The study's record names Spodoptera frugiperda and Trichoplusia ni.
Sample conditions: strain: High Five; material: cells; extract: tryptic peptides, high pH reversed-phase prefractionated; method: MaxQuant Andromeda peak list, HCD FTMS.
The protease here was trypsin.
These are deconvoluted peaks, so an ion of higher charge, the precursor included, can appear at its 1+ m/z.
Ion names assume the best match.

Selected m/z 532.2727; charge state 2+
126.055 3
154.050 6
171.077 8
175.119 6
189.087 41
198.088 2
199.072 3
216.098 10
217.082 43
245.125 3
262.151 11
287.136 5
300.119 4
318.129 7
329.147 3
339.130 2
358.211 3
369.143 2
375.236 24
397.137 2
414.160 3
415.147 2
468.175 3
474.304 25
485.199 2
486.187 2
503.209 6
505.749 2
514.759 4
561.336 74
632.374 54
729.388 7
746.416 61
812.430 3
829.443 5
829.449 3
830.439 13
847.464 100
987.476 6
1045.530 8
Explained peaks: {"y1 +R": 175.119, "y2 +S": 262.151, "y3 +L": 375.236, "y4 +V": 474.304, "y5 +S": 561.336, "y6 +A": 632.374, "y7 +N": 746.416, "y8 +T": 847.464, "b2 +SE": 217.082, "b3 +T": 318.129, "b5 +NA": 503.209, "y2-NH3": 245.125, "y3-NH3": 358.211, "y7-NH3": 729.388, "y8-H2O": 829.449, "y8-NH3": 830.439, "b2-H2O": 199.072, "b3-H2O": 300.119, "b4-H2O": 414.160, "b4-NH3": 415.147, "b5-H2O": 485.199, "b5-NH3": 486.187, "a2": 189.087, "internal TN-H2O": 198.088, "internal TN": 216.098, "internal TNA": 287.136}
What it could be:
1. SETNASVLSR | confident
Molecular formula: C42H74N14O18 | Calculated monoisotopic mass: 1062.5306 Da | Mass error: +0.3 ppm | Share of listed intensity explained: 90% | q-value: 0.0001 | Observed mass: 1062.531 Da | Residues the ladder does not order: S1-E2